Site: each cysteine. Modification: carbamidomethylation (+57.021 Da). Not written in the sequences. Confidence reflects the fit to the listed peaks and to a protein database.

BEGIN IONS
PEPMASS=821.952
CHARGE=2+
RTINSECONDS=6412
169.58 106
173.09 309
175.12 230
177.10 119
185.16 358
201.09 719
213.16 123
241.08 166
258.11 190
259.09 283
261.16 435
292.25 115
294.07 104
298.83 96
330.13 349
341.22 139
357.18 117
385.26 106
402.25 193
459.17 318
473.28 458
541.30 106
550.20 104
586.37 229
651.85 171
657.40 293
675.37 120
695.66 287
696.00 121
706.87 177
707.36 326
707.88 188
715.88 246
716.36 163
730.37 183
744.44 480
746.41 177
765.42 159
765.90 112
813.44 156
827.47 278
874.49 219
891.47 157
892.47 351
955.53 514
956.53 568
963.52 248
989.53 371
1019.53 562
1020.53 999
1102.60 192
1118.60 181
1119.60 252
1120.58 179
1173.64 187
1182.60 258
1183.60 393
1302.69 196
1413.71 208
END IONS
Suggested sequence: LVQEAIDKATEALNK
Est. probability: 99%
Calculated monoisotopic mass: 1641.8938 Da | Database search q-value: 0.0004 | From protein: Phosphate-specific transport system accessory protein PhoU homolog (phoU, O67053) | Residues: 20-34 | Measured neutral mass: 1641.889 Da | Residues whose order the peaks leave open: T10-L13, N14-K15
Annotation: 185.16 a2, 213.16 b2, 261.16 y2, 341.22 b3, 357.18 int(VQE), 541.30 b5, 651.85 y12^2+, 675.37 y6, 706.87 y13-H2O^2+, 707.36 y13-NH3^2+, 715.88 y13^2+, 746.41 y7, 765.42 y14^2+, 813.44 precursor-NH3^2+, 874.49 y8, 989.53 y9, 1102.60 y10, 1173.64 y11, 1302.69 y12, 1413.71 y13-NH3
Apparently also in the isolation window: AEEEYGAM(ox)SAIAGAVR, 2+, precursor 820.88. Ions: 175.12 y1, 201.09 b2, 330.13 b3, 402.25 y4, 459.17 b4, 473.28 y5, 586.37 y6, 657.40 y7, 744.44 y8, 891.47 y9, 1019.53 y11, 1182.60 y12

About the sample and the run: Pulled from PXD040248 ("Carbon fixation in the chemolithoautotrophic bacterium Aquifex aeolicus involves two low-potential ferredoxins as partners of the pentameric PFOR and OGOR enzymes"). The sample material stems from Aquifex aeolicus. Shotgun proteomic profiling of the chemolithoautotrophic hyperthermophile Aquifex aeolicus grown on hydrogen, thiosulfate and CO2, to check which carbon fixation enzymes (reverse TCA cycle, putative Wood-Ljungdahl-like pathway) are produced. These two runs are duplicate total-protein extracts prepared with the S-Trap method; there is no experimental contrast. Recorded for this sample: strain: VF5; material: cells; medium: SME mineral medium with H2/CO2 and thiosulfate; time: late exponential phase; extract: soluble fraction. Proteolytic enzyme: trypsin. Instrument: Q Exactive, HCD.